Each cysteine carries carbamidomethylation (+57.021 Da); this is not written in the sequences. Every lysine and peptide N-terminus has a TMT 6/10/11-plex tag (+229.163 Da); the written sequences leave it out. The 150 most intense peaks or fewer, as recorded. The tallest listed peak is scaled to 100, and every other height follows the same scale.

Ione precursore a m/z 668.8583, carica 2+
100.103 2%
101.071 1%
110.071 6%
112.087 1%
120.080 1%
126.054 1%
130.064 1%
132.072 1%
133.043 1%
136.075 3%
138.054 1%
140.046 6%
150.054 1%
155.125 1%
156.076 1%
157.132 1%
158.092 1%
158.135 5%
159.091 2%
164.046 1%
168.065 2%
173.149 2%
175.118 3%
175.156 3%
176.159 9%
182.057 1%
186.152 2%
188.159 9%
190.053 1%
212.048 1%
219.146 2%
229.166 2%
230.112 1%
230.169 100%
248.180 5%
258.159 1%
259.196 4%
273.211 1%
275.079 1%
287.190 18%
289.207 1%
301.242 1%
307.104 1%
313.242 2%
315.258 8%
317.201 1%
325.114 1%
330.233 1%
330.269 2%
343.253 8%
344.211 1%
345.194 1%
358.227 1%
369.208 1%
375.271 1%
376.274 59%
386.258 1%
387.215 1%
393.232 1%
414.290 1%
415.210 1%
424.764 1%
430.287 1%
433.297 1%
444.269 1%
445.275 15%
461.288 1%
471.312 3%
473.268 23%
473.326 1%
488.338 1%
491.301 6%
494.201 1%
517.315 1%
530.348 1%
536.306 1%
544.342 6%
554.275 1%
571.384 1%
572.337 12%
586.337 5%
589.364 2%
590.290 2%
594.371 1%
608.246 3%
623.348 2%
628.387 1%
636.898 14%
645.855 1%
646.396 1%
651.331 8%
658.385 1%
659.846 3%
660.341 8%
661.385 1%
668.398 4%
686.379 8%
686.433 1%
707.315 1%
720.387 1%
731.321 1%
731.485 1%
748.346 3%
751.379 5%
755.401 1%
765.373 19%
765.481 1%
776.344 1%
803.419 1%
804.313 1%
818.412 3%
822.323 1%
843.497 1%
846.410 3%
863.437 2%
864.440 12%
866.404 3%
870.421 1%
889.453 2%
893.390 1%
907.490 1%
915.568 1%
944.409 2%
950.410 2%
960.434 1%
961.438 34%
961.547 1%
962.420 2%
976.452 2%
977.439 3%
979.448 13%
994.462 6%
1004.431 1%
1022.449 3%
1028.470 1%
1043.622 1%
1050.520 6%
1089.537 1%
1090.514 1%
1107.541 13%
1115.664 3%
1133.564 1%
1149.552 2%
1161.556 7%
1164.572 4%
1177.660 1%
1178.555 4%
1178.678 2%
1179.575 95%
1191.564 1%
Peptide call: GWVNCDK
Estimated confidence: 0.99
Chemical formula: C53[13C]8H95N13[15N]2O16S
Precursor error: +0.7 ppm
Intensity explained: 50%
Matched peaks:
133.04,immonium C(cam)
159.09,immonium W
230.17,tag ion
259.20,a1
287.19,b1
376.27,y1
445.28,a2
473.27,b2
491.30,y2
544.34,a3
572.34,b3
651.33,y3
658.39,a4
659.85,precursor-H2O++
660.34,precursor-NH3++
686.38,b4
748.35,y4-NH3
765.37,y4
818.41,a5
846.41,b5
864.44,y5
944.41,b6-NH3
961.44,b6
1050.52,y6

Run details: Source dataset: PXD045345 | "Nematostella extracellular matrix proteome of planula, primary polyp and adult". The sample analysed here came from Nematostella vectensis. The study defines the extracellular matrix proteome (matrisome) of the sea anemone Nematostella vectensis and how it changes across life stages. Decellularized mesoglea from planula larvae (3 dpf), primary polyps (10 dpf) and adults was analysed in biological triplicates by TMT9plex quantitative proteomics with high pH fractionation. Recorded for this sample: material: decellularized mesoglea (extracellular matrix). Proteins were digested with trypsin. The peptides were measured on Q Exactive.